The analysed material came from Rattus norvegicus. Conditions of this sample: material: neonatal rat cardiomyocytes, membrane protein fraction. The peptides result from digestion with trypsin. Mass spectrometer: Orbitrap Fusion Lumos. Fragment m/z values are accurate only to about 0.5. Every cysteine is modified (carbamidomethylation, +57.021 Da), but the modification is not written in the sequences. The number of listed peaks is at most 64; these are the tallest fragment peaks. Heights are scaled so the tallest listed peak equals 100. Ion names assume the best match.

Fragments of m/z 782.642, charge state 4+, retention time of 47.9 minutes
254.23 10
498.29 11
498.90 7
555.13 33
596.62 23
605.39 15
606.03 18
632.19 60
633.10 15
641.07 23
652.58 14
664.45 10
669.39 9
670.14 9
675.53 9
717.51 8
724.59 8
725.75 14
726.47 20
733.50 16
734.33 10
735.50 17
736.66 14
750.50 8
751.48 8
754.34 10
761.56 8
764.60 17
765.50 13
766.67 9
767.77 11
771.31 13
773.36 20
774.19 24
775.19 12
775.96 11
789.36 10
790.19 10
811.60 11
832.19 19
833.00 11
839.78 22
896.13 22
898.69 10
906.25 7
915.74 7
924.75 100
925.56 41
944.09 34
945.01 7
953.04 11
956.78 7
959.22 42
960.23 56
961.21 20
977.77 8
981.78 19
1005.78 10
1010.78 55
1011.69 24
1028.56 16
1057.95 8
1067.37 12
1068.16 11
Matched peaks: 254.23 = b2, 498.29 = b8^2, 555.13 = y16^3 or b9^2, 605.39 = b10^2 or y5-NH3, 641.07 = b11^2, 669.39 = b12^2, 725.75 = y14^2, 750.50 = y6, 751.48 = a6, 832.19 = y16^2, 839.78 = b15^2, 896.13 = y17^2, 924.75 = y18^2, 956.78 = b17^2, 960.23 = y19^2, 1010.78 = y20^2, 1057.95 = y21-H2O^2, 1067.37 = y21^2
Peptide call: RPHFLQSELTAGQLVYAHGGGGTQQDGFR
ID confidence: probable, 90%
Also possible: none in contention
Chemical formula: C137H207N43O42; Matched intensity: 38%; Cleavages seen: 10 of 28; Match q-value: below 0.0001; Organism: Rattus norvegicus; Order taken from the database: R1-P2, H3-E8, L14-V15, Y16-A17, H18-T23, Q24-R29